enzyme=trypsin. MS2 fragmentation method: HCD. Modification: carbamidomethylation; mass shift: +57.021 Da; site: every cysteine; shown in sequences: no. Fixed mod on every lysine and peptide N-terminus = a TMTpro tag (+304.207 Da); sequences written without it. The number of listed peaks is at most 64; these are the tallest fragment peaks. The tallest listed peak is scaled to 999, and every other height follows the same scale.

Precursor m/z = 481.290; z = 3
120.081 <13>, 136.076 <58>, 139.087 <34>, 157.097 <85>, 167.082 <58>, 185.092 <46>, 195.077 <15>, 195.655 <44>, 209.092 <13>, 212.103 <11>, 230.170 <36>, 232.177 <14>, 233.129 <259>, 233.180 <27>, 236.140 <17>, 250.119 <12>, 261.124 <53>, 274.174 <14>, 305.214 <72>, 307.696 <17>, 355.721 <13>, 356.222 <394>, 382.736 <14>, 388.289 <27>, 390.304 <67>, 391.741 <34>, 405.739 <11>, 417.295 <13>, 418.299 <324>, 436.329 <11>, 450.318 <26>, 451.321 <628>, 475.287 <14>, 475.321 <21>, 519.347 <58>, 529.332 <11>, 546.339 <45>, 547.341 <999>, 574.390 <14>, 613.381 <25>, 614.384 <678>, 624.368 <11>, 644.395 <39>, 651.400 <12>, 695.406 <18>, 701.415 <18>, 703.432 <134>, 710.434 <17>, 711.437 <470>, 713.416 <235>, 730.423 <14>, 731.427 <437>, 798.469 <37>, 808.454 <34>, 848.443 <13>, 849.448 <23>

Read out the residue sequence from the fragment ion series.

At charge 3+, a precursor m/z of 481.290 gives a neutral mass of 1440.848 Da.

Here is the y series, read from the C-terminus and starting from water plus a proton (19.018):
y1 451.321: +432.303 = K(+304.21)
y2 614.384: +163.063 = Y
y3 711.437: +97.053 = P
y4 798.469: +87.032 = S
Delta mass, final y ion to intact peptide (MH+): 643.39 = a gap that this step does not resolve

Start at 1.007 (a proton) and follow the b series from the N-terminus:
b1 418.299: +417.292 = L/I with the terminal +304.21
b2 547.341: +129.042 = E
b3 644.395: +97.054 = P
b4 731.427: +87.032 = S
Final b -> MH+ less water: 692.42 = a gap that this step does not resolve

Result: IEPSPYK, 1440.847 Da (calculated). Telling L from I takes more than these masses.

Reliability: very high
Annotated peaks:
136.076  imm. Y
157.097  internal-PS-CO
167.082  internal-PS-H2O
185.092  internal-PS
233.129  internal-PY-CO
261.124  internal-PY
305.214  cleaved tag
307.696  y2²⁺
356.222  y3²⁺
390.304  a1
418.299  b1
451.321  y1
475.287  prec-H2O³⁺
519.347  a2
529.332  b2-H2O
547.341  b2
614.384  y2
644.395  b3
703.432  a4
711.437  y3
713.416  b4-H2O
731.427  b4
798.469  y4